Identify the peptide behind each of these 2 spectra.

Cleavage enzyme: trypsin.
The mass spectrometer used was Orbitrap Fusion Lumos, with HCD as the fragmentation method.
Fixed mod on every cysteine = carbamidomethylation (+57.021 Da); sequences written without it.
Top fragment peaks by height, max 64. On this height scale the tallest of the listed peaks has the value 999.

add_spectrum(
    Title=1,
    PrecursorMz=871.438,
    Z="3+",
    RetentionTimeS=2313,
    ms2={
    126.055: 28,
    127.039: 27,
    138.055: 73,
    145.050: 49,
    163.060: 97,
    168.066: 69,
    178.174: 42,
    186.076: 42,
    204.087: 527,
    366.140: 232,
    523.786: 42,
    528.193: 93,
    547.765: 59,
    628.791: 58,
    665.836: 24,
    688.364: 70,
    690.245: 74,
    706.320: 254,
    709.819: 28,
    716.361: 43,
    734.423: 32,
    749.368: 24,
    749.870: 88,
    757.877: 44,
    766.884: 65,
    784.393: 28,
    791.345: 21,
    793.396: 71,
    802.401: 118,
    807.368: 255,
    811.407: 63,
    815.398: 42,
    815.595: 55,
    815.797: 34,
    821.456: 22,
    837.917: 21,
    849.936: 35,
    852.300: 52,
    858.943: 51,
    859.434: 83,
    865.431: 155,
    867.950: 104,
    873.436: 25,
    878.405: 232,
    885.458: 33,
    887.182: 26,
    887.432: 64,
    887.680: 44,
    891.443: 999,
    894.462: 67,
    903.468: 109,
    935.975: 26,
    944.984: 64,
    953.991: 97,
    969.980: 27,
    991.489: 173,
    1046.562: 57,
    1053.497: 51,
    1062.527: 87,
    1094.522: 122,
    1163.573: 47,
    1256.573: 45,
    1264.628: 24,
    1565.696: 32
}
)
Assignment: AQRPSTTTTTTTTTTALATPAGCSSK
Est. probability: 0.90
PTMs: only the fixed ones
Theoretical neutral mass: 2611.2759 Da
Precursor neutral mass: 2611.292 Da
Order not shown by the fragments: A1-T10, P20-K26
Peaks accounted for:
| m/z | ion |
|---|---|
| 807.368 | y8 |
| 706.320 | y7 |
| 878.405 | y9 |
| 991.489 | y10 |
| 865.431 | prec-H2O+++ |
| 802.401 | b16-H2O++ |
| 903.468 | b18++ |
| 867.950 | b17++ |
| 953.991 | b19++ |
| 1062.527 | y11 |
| 859.434 | b17-NH3++ |
| 894.462 | b18-H2O++ |
| 766.884 | b15-H2O++ |
| 944.984 | b19-H2O++ |
| 811.407 | b16++ |
| 858.943 | b17-H2O++ |
| 1163.573 | y12 |
| 716.361 | b14-H2O++ |
| 784.393 | y16++ |
| 665.836 | b13-H2O++ |
| 1264.628 | y13 |

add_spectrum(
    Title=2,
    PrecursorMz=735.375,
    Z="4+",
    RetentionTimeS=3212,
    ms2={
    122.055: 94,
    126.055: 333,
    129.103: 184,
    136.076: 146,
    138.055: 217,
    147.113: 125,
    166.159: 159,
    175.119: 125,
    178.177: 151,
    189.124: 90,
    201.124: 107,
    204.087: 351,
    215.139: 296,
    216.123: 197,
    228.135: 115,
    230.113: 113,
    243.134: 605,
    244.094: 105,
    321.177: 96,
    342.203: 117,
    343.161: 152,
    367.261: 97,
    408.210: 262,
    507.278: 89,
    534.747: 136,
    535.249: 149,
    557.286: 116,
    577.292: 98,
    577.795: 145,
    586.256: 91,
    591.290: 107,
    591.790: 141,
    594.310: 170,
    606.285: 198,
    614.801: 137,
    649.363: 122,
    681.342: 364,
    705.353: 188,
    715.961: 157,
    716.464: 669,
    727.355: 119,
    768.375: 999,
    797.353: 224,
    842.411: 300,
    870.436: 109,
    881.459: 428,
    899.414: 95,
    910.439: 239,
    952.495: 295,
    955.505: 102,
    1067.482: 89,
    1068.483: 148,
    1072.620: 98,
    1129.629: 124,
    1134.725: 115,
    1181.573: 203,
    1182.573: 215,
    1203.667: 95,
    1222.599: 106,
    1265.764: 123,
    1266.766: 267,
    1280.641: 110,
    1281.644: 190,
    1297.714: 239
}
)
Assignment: IEVQDSSGGTTALRPSASTQALSSSVSSSK
Est. probability: 0.90
PTMs: none
Theoretical neutral mass: 2937.4527 Da
Precursor neutral mass: 2937.471 Da
Order not shown by the fragments: I1-E2, Q4-Q20
Peaks accounted for:
| m/z | ion |
|---|---|
| 768.375 | y8 |
| 243.134 | b2 |
| 881.459 | y9 |
| 681.342 | y7 |
| 215.139 | a2 |
| 952.495 | y10 |
| 408.210 | y4 |
| 129.103 | y1-H2O |
| 594.310 | y6 |
| 343.161 | internal VQD |
| 147.113 | y1 |
| 342.203 | b3 |
| 870.436 | b18-H2O++ |
| 321.177 | y3 |
| 507.278 | y5 |